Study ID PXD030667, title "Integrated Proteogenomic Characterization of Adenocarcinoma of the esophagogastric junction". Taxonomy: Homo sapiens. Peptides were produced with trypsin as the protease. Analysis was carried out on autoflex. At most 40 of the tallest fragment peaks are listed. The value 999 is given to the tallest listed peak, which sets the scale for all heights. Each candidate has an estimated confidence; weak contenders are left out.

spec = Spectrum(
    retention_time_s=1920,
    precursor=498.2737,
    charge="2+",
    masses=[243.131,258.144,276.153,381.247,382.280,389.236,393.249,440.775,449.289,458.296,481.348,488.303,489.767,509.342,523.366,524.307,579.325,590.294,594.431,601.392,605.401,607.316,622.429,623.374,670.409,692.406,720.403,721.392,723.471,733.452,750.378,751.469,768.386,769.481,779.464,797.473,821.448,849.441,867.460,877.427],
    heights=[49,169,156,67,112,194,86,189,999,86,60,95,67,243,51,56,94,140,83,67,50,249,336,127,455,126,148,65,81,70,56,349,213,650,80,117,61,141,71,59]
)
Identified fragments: y2 at 276.15, y3 at 389.24, y4 at 488.30, y5 at 601.39, y6 at 768.39, y7 at 867.46, b5 at 607.32, b6 at 720.40, b7 at 849.44, y2-H2O at 258.14, y6-H3PO4 at 670.41, y6-H2O at 750.38, y7-H3PO4 at 769.48, b5-H3PO4 at 509.34, b5-NH3 at 590.29, b6-H3PO4 at 622.43, b7-H3PO4 at 751.47, a5 at 579.33, a6 at 692.41, a7 at 821.45, precursor-H3PO4++ at 449.29, precursor-NH3++ at 489.77, int LE at 243.13
Candidate: KVS[+79.9663]LVLEK (near certain)
Molecular formula: C42H79N10O15P
Calculated mass: 994.5464 Da
Mass error: -13.6 ppm
Cleavages seen: 7 of 7
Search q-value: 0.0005
Protein match: Cingulin (CGN, Q9P2M7)
Protein positions: 336-343
Observed mass: 994.533 Da
Residues whose order the peaks leave open: none